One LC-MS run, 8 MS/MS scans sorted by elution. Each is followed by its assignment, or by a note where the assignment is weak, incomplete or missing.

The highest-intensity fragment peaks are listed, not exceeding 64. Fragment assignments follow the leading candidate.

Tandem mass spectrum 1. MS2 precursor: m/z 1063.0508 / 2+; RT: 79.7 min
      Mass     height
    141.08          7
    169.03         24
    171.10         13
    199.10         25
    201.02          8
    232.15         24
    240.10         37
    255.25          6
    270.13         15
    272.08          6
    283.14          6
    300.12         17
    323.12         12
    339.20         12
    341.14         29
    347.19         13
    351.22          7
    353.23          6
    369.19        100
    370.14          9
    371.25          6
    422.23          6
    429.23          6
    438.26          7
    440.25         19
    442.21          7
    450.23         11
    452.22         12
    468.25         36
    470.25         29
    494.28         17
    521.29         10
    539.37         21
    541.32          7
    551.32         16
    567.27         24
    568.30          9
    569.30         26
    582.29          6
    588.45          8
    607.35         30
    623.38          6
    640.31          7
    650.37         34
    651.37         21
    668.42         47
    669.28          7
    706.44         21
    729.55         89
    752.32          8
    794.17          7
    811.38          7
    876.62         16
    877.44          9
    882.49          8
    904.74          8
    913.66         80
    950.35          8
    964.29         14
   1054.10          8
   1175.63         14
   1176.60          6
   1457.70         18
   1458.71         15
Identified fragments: 232.15 [y2] | 347.19 [y3] | 494.28 [y4] | 607.35 [y5] | 706.44 [y6] | 876.62 [y8] | 1175.63 [y11] | 588.45 [y11++] | 1457.70 [y15] | 729.55 [y15++] | 794.17 [y16++] | 913.66 [y19++] | 964.29 [y20++] | 199.10 [b2] | 300.12 [b3] | 468.25 [b5] | 539.37 [b6] | 668.42 [b7] | 450.23 [b5-H2O] | 521.29 [b6-H2O] | 650.37 [b7-H2O] | 171.10 [a2] | 272.08 [a3] | 369.19 [a4] | 440.25 [a5] | 640.31 [a7] | 1054.10 [p-H2O++] | 669.28 [b7 isotope] | 877.44 [y8 isotope] | 1176.60 [y11 isotope] | 1458.71 [y15 isotope]
Sequence: VVTPAAQ[Deamidated]PGGAPSDAVVLFDGR
Confidence: confident, 99%
Alternative assignments: -
Measured neutral mass: 2124.087 Da

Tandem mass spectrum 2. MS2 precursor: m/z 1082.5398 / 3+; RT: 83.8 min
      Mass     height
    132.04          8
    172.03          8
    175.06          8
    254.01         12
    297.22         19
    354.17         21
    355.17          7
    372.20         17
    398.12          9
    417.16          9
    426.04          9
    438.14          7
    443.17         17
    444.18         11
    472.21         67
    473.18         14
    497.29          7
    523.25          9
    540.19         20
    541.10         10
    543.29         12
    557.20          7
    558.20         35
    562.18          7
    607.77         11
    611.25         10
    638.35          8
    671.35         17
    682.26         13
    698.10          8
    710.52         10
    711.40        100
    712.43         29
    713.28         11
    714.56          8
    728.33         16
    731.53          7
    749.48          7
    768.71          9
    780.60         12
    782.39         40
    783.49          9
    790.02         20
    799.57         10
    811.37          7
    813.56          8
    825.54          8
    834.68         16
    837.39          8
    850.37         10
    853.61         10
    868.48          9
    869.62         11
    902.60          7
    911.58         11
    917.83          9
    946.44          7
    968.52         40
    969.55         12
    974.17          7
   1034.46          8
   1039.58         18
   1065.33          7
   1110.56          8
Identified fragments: 175.06 [y1] | 472.21 [y4] | 543.29 [y5] | 711.40 [y7] | 782.39 [y8] | 911.58 [y9] | 968.52 [y10] | 1039.58 [y11] | 790.02 [y17++] | 172.03 [b1] | 372.20 [b3] | 443.17 [b4] | 558.20 [b5] | 671.35 [b6] | 728.33 [b7] | 834.68 [b17++] | 354.17 [b3-H2O] | 540.19 [b5-H2O] | 473.18 [y4 isotope] | 712.43 [y7 isotope] | 783.49 [y8 isotope] | 969.55 [y10 isotope]
Sequence: [Carbamyl]-QSLADLGATLNQQAAAAPAQTAAAGEAPAAPAER
Confidence: fairly confident, 90%
Alternative assignments: -
Measured neutral mass: 3244.598 Da

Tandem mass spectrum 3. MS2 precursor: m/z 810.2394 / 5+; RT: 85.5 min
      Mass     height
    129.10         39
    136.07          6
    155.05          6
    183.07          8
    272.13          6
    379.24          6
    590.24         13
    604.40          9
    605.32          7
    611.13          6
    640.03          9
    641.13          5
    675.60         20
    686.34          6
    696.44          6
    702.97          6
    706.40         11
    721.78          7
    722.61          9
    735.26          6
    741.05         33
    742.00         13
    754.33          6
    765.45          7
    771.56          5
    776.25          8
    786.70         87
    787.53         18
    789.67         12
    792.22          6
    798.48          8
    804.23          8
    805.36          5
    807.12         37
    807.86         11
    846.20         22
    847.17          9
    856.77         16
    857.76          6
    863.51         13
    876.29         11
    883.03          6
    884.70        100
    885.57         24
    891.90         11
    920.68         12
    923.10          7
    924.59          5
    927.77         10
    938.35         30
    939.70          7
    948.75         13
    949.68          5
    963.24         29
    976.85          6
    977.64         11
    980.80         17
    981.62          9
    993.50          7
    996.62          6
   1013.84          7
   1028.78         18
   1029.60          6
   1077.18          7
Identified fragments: 604.40 [y6] | 876.29 [y9] | 884.70 [y17++] | 948.75 [y18++] | 1028.78 [y19++] | 735.26 [y20+++] | 786.70 [y22+++] | 856.77 [y24+++] | 938.35 [b9] | 640.03 [b12++] | 675.60 [b13++] | 741.05 [b14++] | 789.67 [b15++] | 846.20 [b16++] | 923.10 [b18++] | 996.62 [b19++] | 183.07 [b2-NH3] | 765.45 [b8-NH3] | 920.68 [b9-H2O]
Sequence: KAVADLIARPQN[Deamidated]AMPLPGFC[Carbamidomethyl]KPLDRPITVGSQTLGTGR
Confidence: leaning, 65%
Alternative assignments: KAVADLIARPQ[Deamidated]NAMPLPGFC[Carbamidomethyl]KPLDRPITVGSQTLGTGR (doubtful, 20%)
Measured neutral mass: 4046.161 Da

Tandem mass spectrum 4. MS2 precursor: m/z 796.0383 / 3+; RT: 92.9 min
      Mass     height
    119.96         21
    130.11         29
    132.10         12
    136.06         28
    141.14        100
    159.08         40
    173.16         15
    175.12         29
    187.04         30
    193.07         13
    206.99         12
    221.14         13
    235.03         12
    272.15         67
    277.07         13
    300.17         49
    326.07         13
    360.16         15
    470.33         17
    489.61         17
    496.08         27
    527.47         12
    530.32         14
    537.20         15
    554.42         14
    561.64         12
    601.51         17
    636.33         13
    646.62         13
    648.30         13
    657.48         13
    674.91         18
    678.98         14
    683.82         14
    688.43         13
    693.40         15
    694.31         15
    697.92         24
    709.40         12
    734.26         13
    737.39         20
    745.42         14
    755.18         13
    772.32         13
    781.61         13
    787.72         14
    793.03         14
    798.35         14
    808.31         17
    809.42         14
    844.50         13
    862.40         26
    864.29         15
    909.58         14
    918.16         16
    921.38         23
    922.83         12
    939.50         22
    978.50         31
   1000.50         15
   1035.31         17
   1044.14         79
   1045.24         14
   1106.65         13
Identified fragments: 709.40 [y5] | 921.38 [y7] | 978.50 [y8] | 554.42 [y9++] | 697.92 [y11++] | 798.35 [y13++] | 862.40 [y14++] | 1000.50 [y16++] | 1044.14 [y17++] | 300.17 [b2] | 272.15 [a2] | 119.96 [Imm-F] | 136.06 [Imm-Y] | 159.08 [Imm-W]
Sequence: LWSFEESLWTQ[Deamidated]GPDNYREK
Confidence: fairly confident, 90%
Alternative assignments: -
Measured neutral mass: 2385.093 Da

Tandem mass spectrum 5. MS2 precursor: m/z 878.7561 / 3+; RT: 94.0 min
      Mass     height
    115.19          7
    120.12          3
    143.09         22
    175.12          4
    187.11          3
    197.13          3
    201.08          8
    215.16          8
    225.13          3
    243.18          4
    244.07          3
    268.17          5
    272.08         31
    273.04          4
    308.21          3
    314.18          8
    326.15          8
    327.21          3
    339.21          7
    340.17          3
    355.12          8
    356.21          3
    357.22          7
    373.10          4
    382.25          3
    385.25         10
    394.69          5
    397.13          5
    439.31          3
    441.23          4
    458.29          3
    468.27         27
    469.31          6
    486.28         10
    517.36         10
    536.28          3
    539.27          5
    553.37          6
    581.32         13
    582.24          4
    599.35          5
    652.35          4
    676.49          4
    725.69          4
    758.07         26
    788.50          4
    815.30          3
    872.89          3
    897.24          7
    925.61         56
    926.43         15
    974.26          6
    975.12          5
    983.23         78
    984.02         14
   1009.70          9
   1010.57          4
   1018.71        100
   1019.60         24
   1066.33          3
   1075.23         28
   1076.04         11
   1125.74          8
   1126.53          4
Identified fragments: 175.12 [y1] | 517.36 [y4] | 788.50 [y6] | 394.69 [y6++] | 553.37 [y9++] | 676.49 [y11++] | 758.07 [y12++] | 925.61 [y15++] | 983.23 [y16++] | 1018.71 [y17++] | 1075.23 [y18++] | 1125.74 [y19++] | 143.09 [b2] | 272.08 [b3] | 385.25 [b4] | 486.28 [b5] | 599.35 [b6] | 1009.70 [y17-H2O++] | 468.27 [b5-H2O] | 581.32 [b6-H2O] | 652.35 [b7-H2O] | 115.19 [a2] | 357.22 [a4] | 458.29 [a5] | 120.12 [Imm-F] | 469.31 [b5-H2O isotope] | 582.24 [b6-H2O isotope]
Sequence: AAELTLAN[Deamidated]GYDYFVMADRDTQLR
Confidence: fairly confident, 90%
Alternative assignments: -
Measured neutral mass: 2633.246 Da

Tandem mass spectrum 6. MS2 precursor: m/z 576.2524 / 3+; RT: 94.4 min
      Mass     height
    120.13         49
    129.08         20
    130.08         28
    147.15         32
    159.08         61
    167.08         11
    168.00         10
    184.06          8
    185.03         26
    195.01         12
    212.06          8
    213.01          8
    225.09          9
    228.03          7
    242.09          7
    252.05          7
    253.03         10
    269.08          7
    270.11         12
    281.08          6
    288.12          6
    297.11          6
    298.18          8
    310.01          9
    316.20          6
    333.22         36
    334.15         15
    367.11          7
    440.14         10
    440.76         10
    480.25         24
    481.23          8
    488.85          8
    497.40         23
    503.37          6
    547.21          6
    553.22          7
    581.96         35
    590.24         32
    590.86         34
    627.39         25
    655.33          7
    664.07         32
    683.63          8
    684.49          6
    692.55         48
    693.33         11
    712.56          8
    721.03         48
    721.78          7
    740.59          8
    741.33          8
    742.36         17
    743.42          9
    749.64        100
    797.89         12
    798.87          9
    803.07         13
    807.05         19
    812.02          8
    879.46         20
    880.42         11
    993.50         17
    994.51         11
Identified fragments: 147.15 [y1] | 333.22 [y2] | 167.08 [y2++] | 480.25 [y3] | 627.39 [y4] | 742.36 [y5] | 879.46 [y6] | 993.50 [y7] | 497.40 [y7++] | 590.24 [y8++] | 664.07 [y9++] | 692.55 [y10++] | 721.03 [y11++] | 749.64 [y12++] | 807.05 [y13++] | 130.08 [y1-NH3] | 797.89 [y13-H2O++] | 212.06 [b2-H2O] | 269.08 [b3-H2O] | 270.11 [b3-NH3] | 120.13 [Imm-F] | 159.08 [Imm-W] | 481.23 [y3 isotope] | 743.42 [y5 isotope] | 880.42 [y6 isotope] | 994.51 [y7 isotope]
Sequence: NN[Deamidated]GGGFWNHDFFWK
Confidence: fairly confident, 90%
Alternative assignments: N[Deamidated]NGGGFWNHDFFWK (doubtful, 5%)
Measured neutral mass: 1725.735 Da

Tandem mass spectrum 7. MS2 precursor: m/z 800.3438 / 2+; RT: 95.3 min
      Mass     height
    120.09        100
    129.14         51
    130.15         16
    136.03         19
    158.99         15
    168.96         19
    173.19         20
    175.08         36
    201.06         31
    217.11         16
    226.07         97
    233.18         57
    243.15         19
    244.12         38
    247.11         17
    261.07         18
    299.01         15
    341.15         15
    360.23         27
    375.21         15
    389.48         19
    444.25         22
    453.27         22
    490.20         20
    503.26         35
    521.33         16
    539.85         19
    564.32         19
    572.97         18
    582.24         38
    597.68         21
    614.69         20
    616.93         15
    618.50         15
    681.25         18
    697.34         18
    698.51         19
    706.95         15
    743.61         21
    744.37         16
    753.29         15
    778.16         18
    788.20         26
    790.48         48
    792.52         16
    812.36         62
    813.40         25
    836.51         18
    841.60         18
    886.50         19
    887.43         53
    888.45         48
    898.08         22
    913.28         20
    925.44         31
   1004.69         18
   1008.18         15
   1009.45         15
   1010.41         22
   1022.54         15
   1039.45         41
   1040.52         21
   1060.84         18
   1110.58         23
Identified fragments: 175.08 [y1] | 453.27 [y3] | 582.24 [y4] | 697.34 [y5] | 812.36 [y6] | 925.44 [y7] | 1039.45 [y8] | 1110.58 [y9] | 244.12 [b2] | 375.21 [b3] | 490.20 [b4] | 226.07 [b2-H2O] | 120.09 [Imm-F] | 813.40 [y6 isotope] | 1040.52 [y8 isotope]
Sequence: [Carbamyl]-SLMDANIDDEMFR
Confidence: fairly confident, 85%
Alternative assignments: -
Measured neutral mass: 1598.673 Da

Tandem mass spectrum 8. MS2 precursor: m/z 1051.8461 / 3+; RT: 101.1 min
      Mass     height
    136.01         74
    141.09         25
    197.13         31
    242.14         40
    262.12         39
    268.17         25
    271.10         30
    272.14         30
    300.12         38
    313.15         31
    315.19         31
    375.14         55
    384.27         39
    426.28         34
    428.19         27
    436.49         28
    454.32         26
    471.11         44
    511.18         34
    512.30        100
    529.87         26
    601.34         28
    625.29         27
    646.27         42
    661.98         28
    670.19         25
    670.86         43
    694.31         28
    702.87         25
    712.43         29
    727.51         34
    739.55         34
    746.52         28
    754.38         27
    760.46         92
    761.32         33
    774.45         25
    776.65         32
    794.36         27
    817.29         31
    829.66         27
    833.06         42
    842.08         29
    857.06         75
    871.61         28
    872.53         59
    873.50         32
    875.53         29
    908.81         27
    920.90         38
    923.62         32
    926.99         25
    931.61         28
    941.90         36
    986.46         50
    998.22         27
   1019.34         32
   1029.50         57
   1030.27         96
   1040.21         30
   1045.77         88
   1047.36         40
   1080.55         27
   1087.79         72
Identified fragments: 262.12 [y2] | 375.14 [y3] | 512.30 [y4] | 625.29 [y5] | 712.43 [y6] | 872.53 [y7] | 986.46 [y8] | 817.29 [y14++] | 931.61 [y16++] | 908.81 [y24+++] | 315.19 [b3] | 646.27 [b12++] | 702.87 [b13++] | 760.46 [b14++] | 842.08 [b15++] | 998.22 [b18++] | 926.99 [b25+++] | 774.45 [a8] | 694.31 [y6-H2O or y18+++] | 1045.77 [p-H2O+++] | 136.01 [Imm-Y] | 873.50 [y7 isotope]
Sequence: NSLDAVSDRDFAIDYLQAATNC[Carbamidomethyl]SLHLSR at M+1
Confidence: confident, 99%
Alternative assignments: -
Measured neutral mass: 3152.516 Da (M+1 peak)

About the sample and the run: The study's record names Rhizobium sp. Leaf68 and Sphingomonas sp. Leaf257. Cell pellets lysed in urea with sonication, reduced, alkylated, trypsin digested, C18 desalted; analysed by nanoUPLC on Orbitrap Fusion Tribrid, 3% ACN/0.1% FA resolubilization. Enzyme: trypsin. Fragmentation by HCD; spectra measured on Orbitrap Fusion. Fragment m/z values are accurate only to about 0.5.